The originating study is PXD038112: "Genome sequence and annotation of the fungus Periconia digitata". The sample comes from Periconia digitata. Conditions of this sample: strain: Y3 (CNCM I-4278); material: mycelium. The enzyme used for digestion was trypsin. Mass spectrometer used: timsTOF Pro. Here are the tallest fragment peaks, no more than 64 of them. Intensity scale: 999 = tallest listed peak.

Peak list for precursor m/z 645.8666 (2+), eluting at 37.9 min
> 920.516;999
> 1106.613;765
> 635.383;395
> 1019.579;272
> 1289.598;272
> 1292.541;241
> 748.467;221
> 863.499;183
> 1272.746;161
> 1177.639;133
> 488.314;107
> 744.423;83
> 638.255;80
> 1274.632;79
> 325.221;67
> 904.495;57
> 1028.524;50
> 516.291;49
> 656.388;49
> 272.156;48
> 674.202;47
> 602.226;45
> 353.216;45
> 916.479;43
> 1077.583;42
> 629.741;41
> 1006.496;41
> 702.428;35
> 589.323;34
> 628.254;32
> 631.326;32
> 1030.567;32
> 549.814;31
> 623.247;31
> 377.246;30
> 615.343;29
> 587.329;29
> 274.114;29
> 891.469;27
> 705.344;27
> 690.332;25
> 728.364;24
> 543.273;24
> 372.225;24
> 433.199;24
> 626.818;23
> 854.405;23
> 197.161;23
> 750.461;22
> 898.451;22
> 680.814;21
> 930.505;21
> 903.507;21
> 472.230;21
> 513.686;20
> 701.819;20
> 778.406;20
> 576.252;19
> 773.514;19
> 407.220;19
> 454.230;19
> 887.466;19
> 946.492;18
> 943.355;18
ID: IASVGDIFTIVR
Probability correct: 99%
Mods: none | Precursor error: -12.1 ppm | Bonds covered: 8 of 11 | Stretches of unproven order: T9-R12
Peak annotations: y8 920.516, y10 1106.613, y5 635.383, y9 1019.579, y6 748.467, y7 863.499, y11 1177.639, y4 488.314, b3 272.156, b4-H2O 353.216, y11^2+ 589.323, b6 543.273